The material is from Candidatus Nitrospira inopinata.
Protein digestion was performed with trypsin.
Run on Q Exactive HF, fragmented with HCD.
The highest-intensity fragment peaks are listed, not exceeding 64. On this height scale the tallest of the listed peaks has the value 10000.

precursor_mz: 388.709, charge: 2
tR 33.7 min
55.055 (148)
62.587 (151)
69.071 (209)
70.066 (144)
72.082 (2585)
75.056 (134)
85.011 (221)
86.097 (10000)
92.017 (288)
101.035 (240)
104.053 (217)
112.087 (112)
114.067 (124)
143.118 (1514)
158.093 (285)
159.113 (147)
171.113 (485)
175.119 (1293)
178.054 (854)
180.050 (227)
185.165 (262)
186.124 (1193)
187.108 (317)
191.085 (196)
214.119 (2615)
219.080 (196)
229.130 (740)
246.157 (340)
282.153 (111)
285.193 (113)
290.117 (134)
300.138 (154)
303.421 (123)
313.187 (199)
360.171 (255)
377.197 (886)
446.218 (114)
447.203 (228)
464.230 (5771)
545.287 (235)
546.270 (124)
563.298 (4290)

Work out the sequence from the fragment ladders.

Neutral precursor mass: 775.403 Da, from m/z 388.709 at charge 2+.

Starting from water plus a proton (19.018), the y series reads from the C-terminus:
y1 175.119: +156.101 = R
y2 246.157: +71.038 = A
y3 377.197: +131.040 = M
y4 464.230: +87.033 = S
y5 563.298: +99.068 = V
From the final y ion to the whole peptide (MH+): 213.11 = a gap that fits G + R, or N + V (order open)

b series (read from the N-terminus; start 1.007, a proton):
b1 101.035: +100.028 = G with the terminal +43.01
b2 214.119: +113.084 = L/I
b3 313.187: +99.068 = V

matched_peptide = [Carbamyl]-GIVSMAR; calculated_mass = 775.401 Da. The mass differences alone cannot distinguish L from I.

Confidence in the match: fairly confident, 85%
Assigned peaks: imm L/I = 86.097, y4 = 464.230, y5 = 563.298, b2 = 214.119, imm V = 72.082, y1 = 175.119, a2 = 186.124, y3 = 377.197, y2-NH3 = 229.130, y2 = 246.157, internal VS = 187.108, y1-NH3 = 158.093, y3-NH3 = 360.171, b1 = 101.035, y5-H2O = 545.287, y4-NH3 = 447.203, imm M = 104.053, b3 = 313.187, internal SM = 219.080, internal SM-CO = 191.085, internal VS-CO = 159.113, internal SMA = 290.117, y5-NH3 = 546.270, y4-H2O = 446.218, a3 = 285.193, imm R-NH3 = 112.087, y5^2+ = 282.153